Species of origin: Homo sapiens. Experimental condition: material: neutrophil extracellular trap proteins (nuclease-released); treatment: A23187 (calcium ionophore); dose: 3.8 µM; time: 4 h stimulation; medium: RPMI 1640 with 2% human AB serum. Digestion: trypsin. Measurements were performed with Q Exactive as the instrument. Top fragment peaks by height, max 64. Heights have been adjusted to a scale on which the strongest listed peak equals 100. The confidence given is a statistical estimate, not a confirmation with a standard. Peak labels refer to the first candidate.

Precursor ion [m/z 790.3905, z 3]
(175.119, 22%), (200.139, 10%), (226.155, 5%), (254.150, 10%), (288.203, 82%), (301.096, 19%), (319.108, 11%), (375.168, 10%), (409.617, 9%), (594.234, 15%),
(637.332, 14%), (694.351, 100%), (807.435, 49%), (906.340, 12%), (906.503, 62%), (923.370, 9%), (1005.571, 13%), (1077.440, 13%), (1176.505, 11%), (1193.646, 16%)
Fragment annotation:
y(1)	175.119
y(2)	288.203
y(5)	637.332
y(6)	694.351
y(7)	807.435
y(8)	906.503
y(9)	1005.571
y(11)	1193.646
b(3)	319.108
b(5)	594.234
b(8)	923.370
b(10)	1077.440
b(11)	1176.505
b(3)-H2O	301.096
b(8)-NH3	906.340
internal-PGV	254.150
Leading candidate: ASC(cam)FQSQNPGVSTVVLGAYDLR 0.99
Elemental formula: C102H161N29O34S | Calculated mass: 2368.1481 Da | Precursor mass error: +0.6 ppm | Matched intensity: 93% | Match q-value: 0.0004 | Protein: Azurocidin (AZU1, P20160) | Neutral mass: 2368.150 Da | Peptide ends: one end was not made by the enzyme | Order not shown by the fragments: A1-C3, F4-Q5, S6-N8, P9-G10, S12-T13, A18-D20